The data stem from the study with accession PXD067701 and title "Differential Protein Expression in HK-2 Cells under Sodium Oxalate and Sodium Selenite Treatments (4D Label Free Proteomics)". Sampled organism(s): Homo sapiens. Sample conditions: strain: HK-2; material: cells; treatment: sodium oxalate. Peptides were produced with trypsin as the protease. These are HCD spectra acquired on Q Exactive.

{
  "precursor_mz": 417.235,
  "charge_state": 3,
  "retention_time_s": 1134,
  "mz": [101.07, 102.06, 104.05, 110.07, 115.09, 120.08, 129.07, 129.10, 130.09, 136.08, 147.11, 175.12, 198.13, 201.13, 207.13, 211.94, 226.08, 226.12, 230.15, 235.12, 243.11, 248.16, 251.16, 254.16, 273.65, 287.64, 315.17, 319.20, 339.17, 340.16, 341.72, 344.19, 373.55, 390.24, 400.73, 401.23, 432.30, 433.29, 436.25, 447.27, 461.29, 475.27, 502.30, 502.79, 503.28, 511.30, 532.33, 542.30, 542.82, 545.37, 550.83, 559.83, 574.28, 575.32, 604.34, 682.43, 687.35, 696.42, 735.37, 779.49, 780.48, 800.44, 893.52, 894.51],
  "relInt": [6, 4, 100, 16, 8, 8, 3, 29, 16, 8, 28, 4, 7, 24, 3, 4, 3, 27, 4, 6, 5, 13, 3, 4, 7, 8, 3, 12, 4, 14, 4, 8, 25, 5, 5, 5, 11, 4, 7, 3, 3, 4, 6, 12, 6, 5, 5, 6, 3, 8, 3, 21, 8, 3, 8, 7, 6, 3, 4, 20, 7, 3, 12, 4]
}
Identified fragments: 147.11 [y1 +K]; 248.16 [y2 +T]; 319.20 [y3 +A]; 545.37 [y5 +II]; 682.43 [y6 +H]; 341.72 [y6(2+)]; 779.49 [y7 +P]; 390.24 [y7(2+)]; 893.52 [y8 +N]; 447.27 [y8(2+)]; 511.30 [y9(2+) +Q]; 559.83 [y10(2+) +P]; 373.55 [y10(3+)]; 129.10 [y1-H2O]; 130.09 [y1-NH3]; 230.15 [y2-H2O]; 502.30 [y9-H2O(2+)]; 502.79 [y9-NH3(2+)]; 550.83 [y10-H2O(2+)]; 207.13 [PH-CO internal]; 235.12 [PH internal]; 340.16 [PQN internal]; 461.29 [PHII internal]; 532.33 [PHIIA internal]; 101.07 [immonium Q]; 104.05 [immonium M]; 110.07 [immonium H]
Top hit: MPQNPHIIATK
Probability: 0.99
Calculated mass: 1248.6649 Da | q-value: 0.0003 | Organism: Homo sapiens